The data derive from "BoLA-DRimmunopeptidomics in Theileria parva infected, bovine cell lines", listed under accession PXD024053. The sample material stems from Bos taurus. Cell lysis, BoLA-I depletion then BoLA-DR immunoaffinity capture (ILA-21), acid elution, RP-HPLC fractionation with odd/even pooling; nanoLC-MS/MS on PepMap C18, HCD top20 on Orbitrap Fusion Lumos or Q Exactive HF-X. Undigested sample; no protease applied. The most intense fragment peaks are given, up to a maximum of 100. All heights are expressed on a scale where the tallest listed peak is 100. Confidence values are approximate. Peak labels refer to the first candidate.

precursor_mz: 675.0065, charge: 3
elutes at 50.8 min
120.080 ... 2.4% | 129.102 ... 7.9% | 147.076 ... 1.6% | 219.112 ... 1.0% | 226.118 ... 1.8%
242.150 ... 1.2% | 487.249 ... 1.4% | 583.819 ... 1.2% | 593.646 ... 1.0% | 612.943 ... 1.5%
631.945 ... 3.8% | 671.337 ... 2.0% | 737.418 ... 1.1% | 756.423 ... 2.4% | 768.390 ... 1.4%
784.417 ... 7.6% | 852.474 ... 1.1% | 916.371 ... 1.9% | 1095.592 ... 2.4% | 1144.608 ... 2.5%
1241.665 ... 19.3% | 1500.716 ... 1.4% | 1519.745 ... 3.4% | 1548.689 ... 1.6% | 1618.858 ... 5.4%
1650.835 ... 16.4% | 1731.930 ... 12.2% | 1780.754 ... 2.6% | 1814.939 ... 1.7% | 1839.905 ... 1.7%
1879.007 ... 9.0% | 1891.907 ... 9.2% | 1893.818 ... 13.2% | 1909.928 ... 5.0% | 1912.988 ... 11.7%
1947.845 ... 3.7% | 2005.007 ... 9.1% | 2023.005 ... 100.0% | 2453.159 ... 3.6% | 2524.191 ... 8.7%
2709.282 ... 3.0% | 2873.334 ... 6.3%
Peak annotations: {"F immonium": 120.080, "y15+++": 593.646, "y6+": 737.418, "y13-H2O++": 768.390, "b8+": 916.371, "b13+": 1548.689, "y14+": 1650.835, "b16+": 1891.907, "prec+": 2023.005}
Matches:
#1 [Acetyl]-SDKPDMAEIEKFDKSKL	fairly confident
Chemical formula: C88H143N21O31S; Monoisotopic mass: 2021.9980 Da; Cleavages seen: 6 of 16
Likely interfering peptide: IQDKEGIPPDQQRLIFAG/3 at m/z 675.70, with y2+ 147.076, b2+ 242.150, b6+ 671.337, b7+ 784.417, y10+ 1144.608, y11+ 1241.665, b14+ 1618.858, b15+ 1731.930, b16+ 1879.007